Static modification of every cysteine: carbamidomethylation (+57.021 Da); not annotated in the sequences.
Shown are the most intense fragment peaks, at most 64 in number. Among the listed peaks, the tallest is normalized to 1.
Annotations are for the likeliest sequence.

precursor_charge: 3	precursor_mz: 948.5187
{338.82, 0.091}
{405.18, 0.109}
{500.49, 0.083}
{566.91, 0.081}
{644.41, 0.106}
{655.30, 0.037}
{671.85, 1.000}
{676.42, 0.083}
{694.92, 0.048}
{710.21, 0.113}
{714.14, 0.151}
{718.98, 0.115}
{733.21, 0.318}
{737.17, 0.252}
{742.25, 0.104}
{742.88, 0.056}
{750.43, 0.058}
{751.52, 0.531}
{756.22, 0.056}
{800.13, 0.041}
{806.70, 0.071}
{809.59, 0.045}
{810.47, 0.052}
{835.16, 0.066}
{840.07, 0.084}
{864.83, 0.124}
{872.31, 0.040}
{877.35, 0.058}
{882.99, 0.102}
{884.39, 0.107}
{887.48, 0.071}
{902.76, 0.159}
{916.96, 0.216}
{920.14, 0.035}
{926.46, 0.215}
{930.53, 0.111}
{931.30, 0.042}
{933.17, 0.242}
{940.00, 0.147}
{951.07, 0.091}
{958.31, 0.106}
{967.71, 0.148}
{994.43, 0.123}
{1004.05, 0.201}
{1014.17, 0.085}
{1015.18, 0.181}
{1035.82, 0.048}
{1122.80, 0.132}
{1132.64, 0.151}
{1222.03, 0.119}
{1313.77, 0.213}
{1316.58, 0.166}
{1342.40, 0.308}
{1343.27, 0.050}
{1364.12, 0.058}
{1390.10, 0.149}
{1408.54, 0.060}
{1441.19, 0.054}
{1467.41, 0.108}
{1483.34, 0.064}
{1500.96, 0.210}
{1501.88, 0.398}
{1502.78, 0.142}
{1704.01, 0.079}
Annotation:
mz,ion
405.18,y7^2
566.91,y10^2 +PLI
1342.40,y12 +PL
671.85,y12^2
806.70,y15^2 +LGV
920.14,y17^2 +LD
933.17,b9
1004.05,b10 +A
751.52,b15^2
800.13,b16^2 +P
742.25,b15-18^2
1132.64,y10 or b22^2
Peptide candidates:
  GTGKWTSQSALDLGVPLPLITESVFAR	0.90
PTMs: none | Monoisotopic mass: 2842.5229 Da | Error: +4.0 ppm | Matched intensity: 32% | Protein match: 6-phosphogluconate dehydrogenase, decarboxylating (C8U37_10721, A0A2T5ILF1) | Species: Trichococcus patagoniensis | Order taken from the database: G1-S9, L11-D12, L13-V15, P18-I20, T21-R27

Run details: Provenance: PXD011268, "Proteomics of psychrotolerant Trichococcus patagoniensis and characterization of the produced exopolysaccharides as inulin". Species of origin: Trichococcus patagoniensis. Sample details: strain: DSM 18806T; material: cells; treatment: growth at 30 °C; extract: French press lysate, in-gel tryptic digest; fraction: gel slice b. Cleavage enzyme: trypsin. The fragmentation method was CID, and the measurements were made on LTQ Orbitrap. Low-resolution MS/MS; allow 0.5 m/z on fragment masses.